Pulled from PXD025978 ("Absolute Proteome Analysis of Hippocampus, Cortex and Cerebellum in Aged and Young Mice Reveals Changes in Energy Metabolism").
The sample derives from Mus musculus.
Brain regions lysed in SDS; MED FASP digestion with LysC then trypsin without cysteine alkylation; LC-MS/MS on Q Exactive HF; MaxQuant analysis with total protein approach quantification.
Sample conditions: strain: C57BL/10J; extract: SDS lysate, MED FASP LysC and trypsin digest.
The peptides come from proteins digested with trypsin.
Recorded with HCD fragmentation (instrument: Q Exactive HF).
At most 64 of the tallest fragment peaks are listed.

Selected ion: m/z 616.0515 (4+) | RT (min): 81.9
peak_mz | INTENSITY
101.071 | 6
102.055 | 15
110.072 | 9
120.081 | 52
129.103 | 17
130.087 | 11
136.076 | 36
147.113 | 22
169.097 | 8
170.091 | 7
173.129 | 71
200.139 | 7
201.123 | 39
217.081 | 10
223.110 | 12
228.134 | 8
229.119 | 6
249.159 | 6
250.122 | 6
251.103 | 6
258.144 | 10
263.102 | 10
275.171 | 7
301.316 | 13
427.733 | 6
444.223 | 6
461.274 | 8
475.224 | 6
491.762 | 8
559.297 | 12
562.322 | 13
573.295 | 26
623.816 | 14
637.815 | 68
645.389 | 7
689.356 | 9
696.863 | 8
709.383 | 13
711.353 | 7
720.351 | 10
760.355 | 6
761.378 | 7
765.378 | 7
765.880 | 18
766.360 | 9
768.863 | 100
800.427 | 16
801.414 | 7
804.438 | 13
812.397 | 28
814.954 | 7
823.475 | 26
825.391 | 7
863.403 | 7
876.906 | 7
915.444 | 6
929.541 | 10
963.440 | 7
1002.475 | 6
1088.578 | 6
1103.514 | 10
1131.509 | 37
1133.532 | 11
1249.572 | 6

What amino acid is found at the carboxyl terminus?
Lysine (K).

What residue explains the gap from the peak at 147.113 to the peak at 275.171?
The two peaks differ by 128.058; this matches glutamine (Q), residue mass 128.059.

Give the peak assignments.
* 147.113 = y1 +K
* 275.171 = y2 +Q
* 461.274 = y4 +SV
* 562.322 = y5 +T
* 709.383 = y6 +F
* 812.397 = y7 +C
* 427.733 = b8(2+)
* 491.762 = b10(2+) +AG
* 573.295 = b11(2+) +Y
* 637.815 = b12(2+) +E
* 711.353 = b13(2+) +F
* 768.863 = b14(2+) +D
* 876.906 = b16(2+) +IC
* 129.103 = y1-H2O
* 130.087 = y1-NH3
* 258.144 = y2-NH3
* 760.355 = b14-NH3(2+)
* 200.139 = internal-VQ-CO
* 201.123 = internal-DI-CO
* 228.134 = internal-VQ
* 229.119 = internal-DI
* 263.102 = internal-FD
* 101.071 = immonium Q
* 102.055 = immonium E
* 120.081 = immonium F
* 136.076 = immonium Y

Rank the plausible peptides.
- RGGQALRDAGYEFDICFTSVQK [0.98]

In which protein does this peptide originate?
Phosphoglycerate mutase 1 (Pgam1, Q9DBJ1), residues 40 to 61.

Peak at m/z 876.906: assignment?
What appears at m/z 876.906 is b16(2+), namely the first 16 residues (RGGQALRDAGYEFDIC), charge 2+.

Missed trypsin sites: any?
Missed after R1 and R7; count 2.

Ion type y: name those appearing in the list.
y1, y2, y4, y5, y6 and y7.